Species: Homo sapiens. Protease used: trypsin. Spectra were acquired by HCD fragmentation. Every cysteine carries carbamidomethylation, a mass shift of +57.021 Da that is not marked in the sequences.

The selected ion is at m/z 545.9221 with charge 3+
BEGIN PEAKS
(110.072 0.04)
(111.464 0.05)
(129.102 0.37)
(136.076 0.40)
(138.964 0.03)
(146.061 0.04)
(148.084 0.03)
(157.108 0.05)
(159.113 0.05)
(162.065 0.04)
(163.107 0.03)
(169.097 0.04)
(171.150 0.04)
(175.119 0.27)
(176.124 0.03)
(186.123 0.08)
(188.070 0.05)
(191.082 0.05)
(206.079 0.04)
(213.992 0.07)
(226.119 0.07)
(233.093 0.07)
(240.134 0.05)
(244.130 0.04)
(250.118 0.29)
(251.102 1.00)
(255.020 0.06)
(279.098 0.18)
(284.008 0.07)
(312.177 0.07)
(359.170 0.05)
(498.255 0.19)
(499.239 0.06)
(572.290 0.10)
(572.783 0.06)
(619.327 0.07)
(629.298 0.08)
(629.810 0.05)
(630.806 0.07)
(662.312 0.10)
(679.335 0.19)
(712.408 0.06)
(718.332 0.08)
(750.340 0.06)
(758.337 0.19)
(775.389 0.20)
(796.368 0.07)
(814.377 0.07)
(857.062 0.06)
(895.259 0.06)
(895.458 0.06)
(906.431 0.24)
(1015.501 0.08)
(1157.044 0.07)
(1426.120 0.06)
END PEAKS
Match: DYVDKEKEMWHR, 0.99
Chemical formula: C72H106N20O22S
Precursor error: -4.1 ppm
Intensity explained: 49%
Bonds covered: 9 of 11
Species: Homo sapiens
Measured neutral mass: 1634.744 Da
Stretches of unproven order: D1-Y2, K5-E6
Fragment matches:
ion	m/z
y1 +R	175.119
y2 +H	312.177
y3 +W	498.255
y4 +M	629.298
y5 +E	758.337
y8^2+ +KEK	572.290
y9^2+ +D	629.810
y10^2+ +V	679.335
b2 +DY	279.098
b6	750.340
y1-H2O	157.108
y7-H2O^2+	499.239
a2	251.102
int. DK	244.130
H immonium	110.072
Y immonium	136.076
y1 M+1	176.124